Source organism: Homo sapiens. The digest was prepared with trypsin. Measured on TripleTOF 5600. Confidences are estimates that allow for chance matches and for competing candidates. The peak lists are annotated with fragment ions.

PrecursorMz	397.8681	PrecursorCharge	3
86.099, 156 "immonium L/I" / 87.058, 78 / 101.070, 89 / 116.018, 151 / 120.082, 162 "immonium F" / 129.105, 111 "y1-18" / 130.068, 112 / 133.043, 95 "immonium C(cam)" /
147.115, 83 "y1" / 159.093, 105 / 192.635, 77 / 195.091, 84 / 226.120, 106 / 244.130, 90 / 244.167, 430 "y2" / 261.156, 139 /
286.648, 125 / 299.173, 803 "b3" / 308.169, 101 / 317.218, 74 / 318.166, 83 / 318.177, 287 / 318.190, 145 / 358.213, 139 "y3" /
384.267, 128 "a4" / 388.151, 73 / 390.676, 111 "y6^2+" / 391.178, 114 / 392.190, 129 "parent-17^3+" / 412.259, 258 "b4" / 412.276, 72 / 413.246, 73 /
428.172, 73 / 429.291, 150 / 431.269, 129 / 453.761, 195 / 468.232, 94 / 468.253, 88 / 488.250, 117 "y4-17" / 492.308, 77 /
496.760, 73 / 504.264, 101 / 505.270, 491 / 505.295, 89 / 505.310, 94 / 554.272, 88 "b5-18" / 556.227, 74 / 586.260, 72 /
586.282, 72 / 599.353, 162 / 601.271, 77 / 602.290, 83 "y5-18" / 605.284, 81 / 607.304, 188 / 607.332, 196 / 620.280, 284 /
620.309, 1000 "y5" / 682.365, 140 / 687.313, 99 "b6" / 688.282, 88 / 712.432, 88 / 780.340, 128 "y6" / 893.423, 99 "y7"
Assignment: VAQLC[+57.0215]DFNPK (99%)
Modifications: carbamidomethylation on C5
Precursor mass error: +5.9 ppm
Matched intensity: 44%
Bonds covered: 7 of 9
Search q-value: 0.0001
Protein: Clathrin light chain B (CLTB, P09497)
Organism: Homo sapiens
Measured neutral mass: 1190.582 Da
Residues the ladder does not order: V1-Q3